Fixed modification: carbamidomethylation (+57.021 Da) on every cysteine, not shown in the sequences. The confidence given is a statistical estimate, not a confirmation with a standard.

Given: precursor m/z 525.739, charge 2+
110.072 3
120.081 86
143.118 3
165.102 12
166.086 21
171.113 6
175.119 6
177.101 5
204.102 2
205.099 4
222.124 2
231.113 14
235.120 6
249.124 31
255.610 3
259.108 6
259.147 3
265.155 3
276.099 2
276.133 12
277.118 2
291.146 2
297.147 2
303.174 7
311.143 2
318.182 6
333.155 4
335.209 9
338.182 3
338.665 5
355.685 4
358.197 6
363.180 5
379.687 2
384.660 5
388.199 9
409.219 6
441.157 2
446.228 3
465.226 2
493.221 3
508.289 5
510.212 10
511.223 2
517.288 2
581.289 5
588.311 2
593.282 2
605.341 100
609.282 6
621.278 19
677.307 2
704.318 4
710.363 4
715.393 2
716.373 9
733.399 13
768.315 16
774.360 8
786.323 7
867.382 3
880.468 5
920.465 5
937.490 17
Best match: EFPHQM(ox)VF - 0.99
Mods: oxidation on M6 | Calculated monoisotopic mass: 1049.4641 Da | Backbone bonds with an ion: 4 of 7 | Protein match: Large ribosomal subunit protein eL6 (RvY_14544-1, A0A1D1VVH7) | Residues: 253-260 | Taxon: Ramazzottius varieornatus | Residues whose order the peaks leave open: E1-F2, H4-M6
Peaks accounted for: 110.072 (immonium H); 120.081 (immonium F); 166.086 (y1); 249.124 (a2); 259.108 (b2-H2O); 265.155 (y2); 277.118 (b2); 311.143 (b5-H2O^2+); 363.180 (int(PHQ)); 384.660 (b6-H2O^2+); 493.221 (b4-H2O); 510.212 (int(PHQM(ox))); 609.282 (int(PHQM(ox)V)); 621.278 (b5-H2O); 677.307 (y5); 710.363 (y6-CH4SO); 768.315 (b6-H2O); 774.360 (y6); 786.323 (b6); 867.382 (b7-H2O)
Likely co-fragmented peptide: LGFQPVAYR/2 at m/z 525.79, with 171.113 (b2); 175.119 (y1); 318.182 (b3); 338.182 (y2); 409.219 (y3); 508.289 (y4); 605.341 (y5); 733.399 (y6); 880.468 (y7); 937.490 (y8)

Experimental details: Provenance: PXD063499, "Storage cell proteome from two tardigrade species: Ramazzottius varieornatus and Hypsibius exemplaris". Organisms in this study: Ramazzottius varieornatus and Hypsibius exemplaris. Sample details: material: storage cells; treatment: starved 48 h. Proteins were proteolysed with trypsin. The spectra come from Orbitrap Exploris 480, and fragmentation was by HCD.